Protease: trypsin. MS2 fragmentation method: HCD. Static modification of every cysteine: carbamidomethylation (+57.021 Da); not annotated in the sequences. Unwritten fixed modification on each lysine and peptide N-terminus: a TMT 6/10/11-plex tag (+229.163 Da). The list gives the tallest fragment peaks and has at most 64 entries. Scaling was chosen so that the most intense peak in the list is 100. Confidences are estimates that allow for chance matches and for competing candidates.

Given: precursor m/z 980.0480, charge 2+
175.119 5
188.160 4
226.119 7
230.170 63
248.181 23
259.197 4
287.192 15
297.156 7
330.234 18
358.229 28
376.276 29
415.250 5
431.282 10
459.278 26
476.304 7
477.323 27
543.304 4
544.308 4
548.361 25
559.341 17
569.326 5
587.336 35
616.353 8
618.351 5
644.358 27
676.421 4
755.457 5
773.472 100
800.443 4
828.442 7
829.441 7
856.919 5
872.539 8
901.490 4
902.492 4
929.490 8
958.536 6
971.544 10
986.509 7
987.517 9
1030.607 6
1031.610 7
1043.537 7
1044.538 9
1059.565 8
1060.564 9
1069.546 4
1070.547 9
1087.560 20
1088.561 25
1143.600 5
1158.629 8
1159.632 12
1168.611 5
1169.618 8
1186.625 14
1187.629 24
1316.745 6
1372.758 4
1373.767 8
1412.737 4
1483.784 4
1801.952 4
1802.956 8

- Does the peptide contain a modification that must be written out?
  Modifications to report: none.

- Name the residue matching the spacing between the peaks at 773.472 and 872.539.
  The spacing of 99.067 matches valine (V), whose residue mass is 99.068.

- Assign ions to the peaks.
  226.119 = int. PQ, 230.170 = cleaved tag, 259.197 = a1, 287.192 = b1, 297.156 = int. PQA, 330.234 = a2, 358.229 = b2, 376.276 = y1, 431.282 = a3, 459.278 = b3, 477.323 = y2, 548.361 = y3, 559.341 = a4, 569.326 = b4-H2O, 587.336 = b4, 644.358 = b5, 676.421 = y4, 755.457 = y5-H2O, 773.472 = y5, 800.443 = a7, 828.442 = b7, 829.441 = b7 isotope, 872.539 = y6, 901.490 = a8, 902.492 = a8 isotope, 929.490 = b8, 971.544 = precursor-NH3^2, 986.509 = b9, 987.517 = b9 isotope, 1030.607 = y8, 1031.610 = y8 isotope, 1059.565 = a10, 1060.564 = a10 isotope, 1069.546 = b10-H2O, 1087.560 = b10, 1088.561 = b10 isotope, 1158.629 = a11, 1168.611 = b11-H2O, 1186.625 = b11, 1372.758 = y12, 1483.784 = y13-NH3

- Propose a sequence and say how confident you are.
    GATQGPSTGTVPQATK	99%